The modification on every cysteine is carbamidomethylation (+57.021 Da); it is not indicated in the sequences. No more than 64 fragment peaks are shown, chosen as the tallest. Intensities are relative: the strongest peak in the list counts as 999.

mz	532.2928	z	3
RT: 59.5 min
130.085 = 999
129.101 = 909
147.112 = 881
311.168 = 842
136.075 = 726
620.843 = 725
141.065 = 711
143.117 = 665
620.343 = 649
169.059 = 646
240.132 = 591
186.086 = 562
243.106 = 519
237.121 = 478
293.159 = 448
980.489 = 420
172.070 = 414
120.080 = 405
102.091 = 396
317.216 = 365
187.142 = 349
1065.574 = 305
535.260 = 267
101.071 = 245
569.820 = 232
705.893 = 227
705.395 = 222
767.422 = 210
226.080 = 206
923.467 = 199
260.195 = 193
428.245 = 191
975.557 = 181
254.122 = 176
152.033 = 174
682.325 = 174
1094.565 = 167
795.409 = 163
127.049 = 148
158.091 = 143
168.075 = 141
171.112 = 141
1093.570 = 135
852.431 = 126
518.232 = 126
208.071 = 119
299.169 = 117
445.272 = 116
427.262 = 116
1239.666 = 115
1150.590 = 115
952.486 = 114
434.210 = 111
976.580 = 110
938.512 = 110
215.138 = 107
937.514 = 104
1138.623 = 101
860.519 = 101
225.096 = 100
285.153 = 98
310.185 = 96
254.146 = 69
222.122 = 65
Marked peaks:
m/z 147.11: y_1
m/z 260.20: y_2
m/z 317.22: y_3
m/z 445.27: y_4
m/z 975.56: y_8
m/z 1138.62: y_9
m/z 569.82: y_9^2
m/z 1239.67: y_10
m/z 620.34: y_10^2
m/z 705.40: y_12^2
m/z 186.09: b_2
m/z 243.11: b_3
m/z 1150.59: b_10
m/z 129.10: y_1-H2O
m/z 130.09: y_1-NH3
m/z 427.26: y_4-H2O
m/z 428.25: y_4-NH3
m/z 168.08: b_2-H2O
m/z 169.06: b_2-NH3
m/z 225.10: b_3-H2O
m/z 226.08: b_3-NH3
m/z 158.09: a_2
m/z 143.12: GI-CO internal
m/z 171.11: GI internal
m/z 172.07: NG internal
m/z 187.14: IT-CO internal
m/z 215.14: IT internal
m/z 285.15: NGI internal
m/z 299.17: IQG internal
m/z 434.21: YNR internal
m/z 535.26: TYNR internal
m/z 101.07: imm Q
m/z 120.08: imm F
m/z 136.08: imm Y
m/z 620.84: y_10^2 iso1
m/z 705.89: y_12^2 iso1
What it could be:
- ANGITYNRFIQGLK, very high
Molecular formula: C72H115N21O20
Theoretical neutral mass: 1593.8627 Da
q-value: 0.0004
Species: Streptomyces coelicolor
Neutral mass: 1593.857 Da
Order not shown by the fragments: A1-N2, N7-I10

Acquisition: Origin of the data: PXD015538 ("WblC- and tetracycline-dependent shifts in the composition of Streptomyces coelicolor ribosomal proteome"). Sample source (organism): Streptomyces coelicolor A3(2). Experimental condition: strain: A3(2); material: 70S ribosome fraction; genotype: wblC deletion mutant; treatment: tetracycline; dose: 0.25 µg/ml; time: 2 h. Enzyme: trypsin. Fragmentation by HCD; spectra measured on Q Exactive.